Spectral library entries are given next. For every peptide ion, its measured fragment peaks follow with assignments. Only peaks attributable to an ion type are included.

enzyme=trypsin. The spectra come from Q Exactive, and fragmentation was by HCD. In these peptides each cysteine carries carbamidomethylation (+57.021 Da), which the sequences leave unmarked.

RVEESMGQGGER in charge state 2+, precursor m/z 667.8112
    pk 101.072 2 = Imm-Q
    pk 102.056 2 = Imm-E
    pk 112.088 7 = Imm-R-NH3
    pk 157.108 12 = y1-H2O
    pk 158.093 7 = y1-NH3
    pk 175.119 40 = y1
    pk 228.182 1 = a2
    pk 344.159 5 = y3-NH3
    pk 358.162 5 = b6-NH3²⁺
    pk 385.220 10 = b3
    pk 401.180 5 = y4-NH3
    pk 514.262 10 = b4
    pk 586.254 2 = y6-NH3
    pk 601.300 2 = b5
    pk 603.289 5 = y6
    pk 658.801 21 = precursor-H2O²⁺
    pk 659.296 100 = precursor-NH3²⁺
    pk 732.342 6 = b6
    pk 789.365 2 = b7
    pk 821.357 12 = y8
    pk 900.389 2 = b8-NH3
    pk 917.420 6 = b8
    pk 950.396 10 = y9
    pk 974.434 3 = b9
    pk 1031.461 2 = b10
    pk 1079.455 3 = y10
    pk 1160.501 15 = b11
    pk 1178.500 13 = y11
Estimated confidence: 0.99